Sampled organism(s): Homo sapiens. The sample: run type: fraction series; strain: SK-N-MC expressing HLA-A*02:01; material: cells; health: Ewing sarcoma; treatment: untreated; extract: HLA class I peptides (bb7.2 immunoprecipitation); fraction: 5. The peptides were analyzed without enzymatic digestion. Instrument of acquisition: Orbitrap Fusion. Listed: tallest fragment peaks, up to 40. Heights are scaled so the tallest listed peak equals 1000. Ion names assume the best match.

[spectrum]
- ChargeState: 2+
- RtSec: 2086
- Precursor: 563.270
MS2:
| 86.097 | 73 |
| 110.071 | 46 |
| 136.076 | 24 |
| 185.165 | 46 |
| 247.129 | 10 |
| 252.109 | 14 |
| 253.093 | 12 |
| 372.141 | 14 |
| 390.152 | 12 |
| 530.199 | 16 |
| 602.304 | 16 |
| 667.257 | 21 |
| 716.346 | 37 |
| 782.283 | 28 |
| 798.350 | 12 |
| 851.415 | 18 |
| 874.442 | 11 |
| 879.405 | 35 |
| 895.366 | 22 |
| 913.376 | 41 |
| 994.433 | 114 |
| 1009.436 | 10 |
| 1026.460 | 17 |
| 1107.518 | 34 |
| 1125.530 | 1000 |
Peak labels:
247.129  y2 +DI
798.350  y6
913.376  y7 +D
1026.460  y8 +I
602.304  b5
716.346  b6 +N
879.405  b7 +Y
994.433  b8 +D
895.366  y7-H2O
1009.436  y8-NH3
185.165  a2
851.415  a7
1125.530  precursor
390.152  internal DHH
530.199  internal HNYD
86.097  imm(L/I)
110.071  imm(H)
136.076  imm(Y)
Peptide candidates:
* VIDHHNYDI | secure
Modified residues: none | Elemental formula: C50H72N14O16 | Calculated monoisotopic mass: 1124.5251 Da | Share of listed intensity explained: 92% | Protein's organism: Homo sapiens | Order taken from the database: none